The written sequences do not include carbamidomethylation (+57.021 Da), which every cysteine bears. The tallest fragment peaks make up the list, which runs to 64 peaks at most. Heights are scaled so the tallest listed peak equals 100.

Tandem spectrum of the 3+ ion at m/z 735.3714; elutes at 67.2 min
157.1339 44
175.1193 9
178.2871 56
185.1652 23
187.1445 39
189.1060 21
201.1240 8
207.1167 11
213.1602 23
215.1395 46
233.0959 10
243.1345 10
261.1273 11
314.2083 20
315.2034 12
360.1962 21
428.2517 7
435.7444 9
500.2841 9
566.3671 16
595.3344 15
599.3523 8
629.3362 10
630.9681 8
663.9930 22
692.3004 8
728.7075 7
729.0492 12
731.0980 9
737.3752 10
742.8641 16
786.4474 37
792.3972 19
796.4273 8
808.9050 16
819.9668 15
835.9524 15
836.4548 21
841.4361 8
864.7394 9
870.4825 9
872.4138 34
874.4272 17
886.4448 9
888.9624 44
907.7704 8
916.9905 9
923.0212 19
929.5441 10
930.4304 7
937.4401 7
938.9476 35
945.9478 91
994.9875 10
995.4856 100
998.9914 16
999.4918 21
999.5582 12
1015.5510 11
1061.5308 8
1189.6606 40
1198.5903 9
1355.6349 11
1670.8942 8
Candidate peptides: {"TLVFCVTNAHADMVVEELR": "90%"}
Error: +7.2 ppm; Explained intensity: 35%; Bond coverage: 8 of 18; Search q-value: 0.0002; Taxon: Escherichia coli; Precursor neutral mass: 2203.092 Da
Ions assigned:
m/z 175.1193: y1
m/z 1061.5308: y9
m/z 1198.5903: y10
m/z 742.8641: y13++
m/z 792.3972: y14++
m/z 872.4138: y15++
m/z 945.9478: y16++
m/z 630.9681: y16+++
m/z 995.4856: y17++
m/z 663.9930: y17+++
m/z 215.1395: b2
m/z 314.2083: b3
m/z 937.4401: y16-NH3++
m/z 187.1445: a2

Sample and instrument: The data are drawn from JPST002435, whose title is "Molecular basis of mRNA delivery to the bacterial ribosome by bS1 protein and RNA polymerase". The biological source of the sample is Escherichia coli. Sample conditions: fraction: peptide SEC fraction 8. The digest was prepared with trypsin. Mass spectrometer Orbitrap Fusion Lumos, fragmentation HCD.